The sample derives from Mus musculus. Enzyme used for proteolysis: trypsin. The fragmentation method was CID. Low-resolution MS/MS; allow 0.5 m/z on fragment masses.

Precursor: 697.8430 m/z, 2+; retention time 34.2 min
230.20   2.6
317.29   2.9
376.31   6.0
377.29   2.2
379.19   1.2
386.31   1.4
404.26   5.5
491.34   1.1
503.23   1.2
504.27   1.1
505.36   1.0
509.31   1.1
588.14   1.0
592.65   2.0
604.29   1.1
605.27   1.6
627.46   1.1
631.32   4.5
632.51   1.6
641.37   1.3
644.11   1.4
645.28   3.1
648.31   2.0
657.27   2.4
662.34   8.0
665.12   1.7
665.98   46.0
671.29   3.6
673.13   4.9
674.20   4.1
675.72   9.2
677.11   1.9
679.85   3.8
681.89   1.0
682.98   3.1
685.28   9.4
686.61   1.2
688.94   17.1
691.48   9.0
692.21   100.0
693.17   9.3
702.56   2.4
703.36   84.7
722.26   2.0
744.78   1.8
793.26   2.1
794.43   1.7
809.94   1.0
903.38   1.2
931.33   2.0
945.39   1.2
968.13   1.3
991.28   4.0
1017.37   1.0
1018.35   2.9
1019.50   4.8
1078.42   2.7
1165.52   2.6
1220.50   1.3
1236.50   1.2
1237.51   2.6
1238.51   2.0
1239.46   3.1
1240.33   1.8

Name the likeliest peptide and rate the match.
(tmt)-SSPSDPMTTSR [near certain, 99%]

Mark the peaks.
317.29 is b1, 376.31 is a2, 404.26 is b2, 685.28 is b5-H2O, 688.94 is p-H2O++, 692.21 is y6, 693.17 is y6 iso1, 703.36 is b5, 991.28 is y9, 1078.42 is y10